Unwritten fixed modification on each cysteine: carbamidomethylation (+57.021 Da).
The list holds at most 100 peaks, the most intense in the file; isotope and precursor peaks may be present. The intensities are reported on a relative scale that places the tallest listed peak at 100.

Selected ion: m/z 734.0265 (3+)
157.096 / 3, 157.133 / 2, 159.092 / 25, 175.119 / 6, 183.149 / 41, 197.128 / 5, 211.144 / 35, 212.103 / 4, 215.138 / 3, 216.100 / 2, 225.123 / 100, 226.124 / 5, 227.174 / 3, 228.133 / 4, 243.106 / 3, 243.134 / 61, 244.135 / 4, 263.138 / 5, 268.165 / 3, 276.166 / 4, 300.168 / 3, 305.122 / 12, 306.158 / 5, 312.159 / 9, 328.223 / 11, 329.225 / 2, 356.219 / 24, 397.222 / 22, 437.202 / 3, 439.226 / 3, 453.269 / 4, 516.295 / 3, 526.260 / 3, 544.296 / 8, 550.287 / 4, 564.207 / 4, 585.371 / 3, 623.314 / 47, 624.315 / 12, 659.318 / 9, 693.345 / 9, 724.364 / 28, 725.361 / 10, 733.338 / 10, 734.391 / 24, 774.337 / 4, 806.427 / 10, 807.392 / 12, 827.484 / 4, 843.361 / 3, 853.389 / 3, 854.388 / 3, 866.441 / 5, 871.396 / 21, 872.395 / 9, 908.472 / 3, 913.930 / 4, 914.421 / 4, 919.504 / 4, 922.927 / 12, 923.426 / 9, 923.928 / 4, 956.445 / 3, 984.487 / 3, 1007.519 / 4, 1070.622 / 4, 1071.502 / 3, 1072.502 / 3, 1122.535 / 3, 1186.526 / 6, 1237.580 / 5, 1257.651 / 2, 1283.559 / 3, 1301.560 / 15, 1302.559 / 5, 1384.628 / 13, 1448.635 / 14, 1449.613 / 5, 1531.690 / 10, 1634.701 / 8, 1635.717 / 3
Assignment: (ac)-SLLPLWFDDSLM(ox)TPSYTR
Chance of being right: 99%
Close rivals: -
PTMs: acetylation on the N-terminus and oxidation on M12
Chemical formula: C101H150N22O31S
Calculated mass: 2199.0558 Da
Error: +0.8 ppm
Share of listed intensity explained: 78%
Bond coverage: 16 of 17
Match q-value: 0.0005
From protein: SHSP domain-containing protein (PSYICH_LOCUS5558, A0A9P0CUG8)
Residues: 2-19
Organism: Psylliodes chrysocephalus
Order not shown by the fragments: S1-L2
Annotated peaks:
175.119 y1
276.166 y2
439.226 y3
526.260 y4
623.314 y5
312.159 y5++
724.364 y6
871.396 y7
984.487 y8
1071.502 y9
1186.526 y10
1301.560 y11
1448.635 y12
1634.701 y13
922.927 y15++
243.134 b2
356.219 b3
453.269 b4
807.392 y7-CH4SO
853.389 y7-H2O
1007.519 y9-CH4SO
1122.535 y10-CH4SO
1283.559 y11-H2O
1384.628 y12-CH4SO
913.930 y15-H2O++
225.123 b2-H2O
215.138 a2
328.223 a3
183.149 int. LP-CO
211.144 int. LP
227.174 int. LL
300.168 int. LW
397.222 int. PLW
564.207 int. WFDD
659.318 int. PLWFD
159.092 immonium W
226.124 b2-H2O 13C
244.135 b2 13C
329.225 a3 13C
624.315 y5 13C
725.361 y6 13C
854.388 y7-H2O 13C
872.395 y7 13C
923.426 y15++ 13C
923.928 y15++ 13C2
1072.502 y9 13C
1302.559 y11 13C
1635.717 y13 13C

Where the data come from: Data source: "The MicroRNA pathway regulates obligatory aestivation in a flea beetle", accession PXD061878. Origin (species): Psylliodes chrysocephalus. Conditions of this sample: material: whole body, adult females (pool of 4). The proteins had been digested by trypsin. Fragment spectra were generated by HCD and measured on Q Exactive.